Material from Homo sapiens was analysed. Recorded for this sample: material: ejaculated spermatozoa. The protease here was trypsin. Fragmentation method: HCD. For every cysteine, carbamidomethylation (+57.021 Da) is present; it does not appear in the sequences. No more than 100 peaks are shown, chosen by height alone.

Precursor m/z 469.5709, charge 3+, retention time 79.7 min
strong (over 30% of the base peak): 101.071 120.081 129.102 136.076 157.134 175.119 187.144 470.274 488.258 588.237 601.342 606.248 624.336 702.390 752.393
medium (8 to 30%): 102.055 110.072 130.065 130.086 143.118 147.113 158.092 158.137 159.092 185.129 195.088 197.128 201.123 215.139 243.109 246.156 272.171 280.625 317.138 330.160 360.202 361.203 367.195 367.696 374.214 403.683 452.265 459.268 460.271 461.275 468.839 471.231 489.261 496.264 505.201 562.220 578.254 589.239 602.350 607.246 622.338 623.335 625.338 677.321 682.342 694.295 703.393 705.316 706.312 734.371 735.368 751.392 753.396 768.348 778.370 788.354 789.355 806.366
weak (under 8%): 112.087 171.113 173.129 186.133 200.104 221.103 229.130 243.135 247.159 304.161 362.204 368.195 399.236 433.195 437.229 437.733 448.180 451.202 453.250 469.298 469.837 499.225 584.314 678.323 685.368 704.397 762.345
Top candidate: RCMGTVTLNQAR [confident, 99%]
Mods: only the fixed ones; Formula: C55H99N21O18S2; Theoretical neutral mass: 1405.6918 Da; Matched intensity: 44%; Backbone bonds with an ion: 10 of 11; Source protein: Cathelicidin antimicrobial peptide (CAMP, P49913); Neutral mass: 1405.691 Da
Fragment ions: 101.071 [imm(Q)], 112.087 [imm(R-NH3)], 158.092 [y1-NH3+], 175.119 [y1+], 229.130 [y2-NH3+], 246.156 [y2+], 247.159 [y2+ isotope], 317.138 [b2+], 374.214 [y3+], 403.683 [b7++], 448.180 [b3+], 471.231 [y4-NH3+], 488.258 [y4+], 489.261 [y4+ isotope], 505.201 [b4+], 578.254 [a5+], 584.314 [y5-NH3+], 588.237 [b5-H2O+], 589.239 [b5-H2O+ isotope], 601.342 [y5+], 602.350 [y5+ isotope], 606.248 [b5+], 607.246 [b5+ isotope], 677.321 [a6+], 678.323 [a6+ isotope], 685.368 [y6-NH3+], 702.390 [y6+], 703.393 [y6+ isotope], 704.397 [y6+ 2nd isotope], 705.316 [b6+], 778.370 [a7+], 788.354 [b7-H2O+], 789.355 [b7-H2O+ isotope], 806.366 [b7+]